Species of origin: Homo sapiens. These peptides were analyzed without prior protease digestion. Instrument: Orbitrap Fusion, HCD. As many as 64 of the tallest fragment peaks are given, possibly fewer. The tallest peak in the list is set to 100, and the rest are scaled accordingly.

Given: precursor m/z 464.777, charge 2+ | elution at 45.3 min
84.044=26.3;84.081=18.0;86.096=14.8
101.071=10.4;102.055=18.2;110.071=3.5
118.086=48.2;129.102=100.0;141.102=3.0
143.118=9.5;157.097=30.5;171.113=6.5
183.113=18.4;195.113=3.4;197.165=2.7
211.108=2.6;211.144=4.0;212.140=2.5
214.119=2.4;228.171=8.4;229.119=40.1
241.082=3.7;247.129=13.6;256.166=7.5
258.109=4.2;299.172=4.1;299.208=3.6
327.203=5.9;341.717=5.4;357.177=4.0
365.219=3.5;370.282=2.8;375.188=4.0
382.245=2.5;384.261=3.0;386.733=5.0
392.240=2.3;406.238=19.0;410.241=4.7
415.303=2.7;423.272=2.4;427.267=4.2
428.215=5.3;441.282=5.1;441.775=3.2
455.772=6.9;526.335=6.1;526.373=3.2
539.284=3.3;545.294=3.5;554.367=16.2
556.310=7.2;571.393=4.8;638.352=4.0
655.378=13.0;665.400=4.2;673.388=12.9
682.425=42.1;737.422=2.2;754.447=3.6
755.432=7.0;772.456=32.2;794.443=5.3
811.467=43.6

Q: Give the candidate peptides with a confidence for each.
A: GVVKGLQEV, very high, 99%

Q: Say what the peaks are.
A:
84.044: imm(E-H2O)
84.081: imm(K-NH3)
86.096: imm(L/I)
101.071: imm(Q)
102.055: imm(E)
118.086: y(1)
129.102: a(2)
143.118: int GL-CO
157.097: b(2)
171.113: int GL
212.140: b(5)-H2O(2+)
228.171: a(3)
229.119: y(2)-H2O
247.129: y(2)
256.166: b(3)
258.109: int QE
299.172: int GLQ
299.208: int KGL
341.717: b(7)(2+)
357.177: y(3)-H2O
375.188: y(3)
384.261: b(4)
386.733: y(7)(2+)
406.238: b(8)(2+)
423.272: b(5)-H2O
427.267: int KGLQ
428.215: int GLQE
441.282: b(5)
455.772: precursor-H2O(2+)
526.373: a(6)
545.294: y(5)
554.367: b(6)
655.378: y(6)-H2O
665.400: b(7)-NH3
673.388: y(6)
682.425: b(7)
754.447: y(7)-H2O
755.432: y(7)-NH3
772.456: y(7)
794.443: b(8)-NH3
811.467: b(8)

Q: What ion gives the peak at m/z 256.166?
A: The peak at m/z 256.166 is the ion b(3), which here means the first 3 residues (GVV), charge 1+.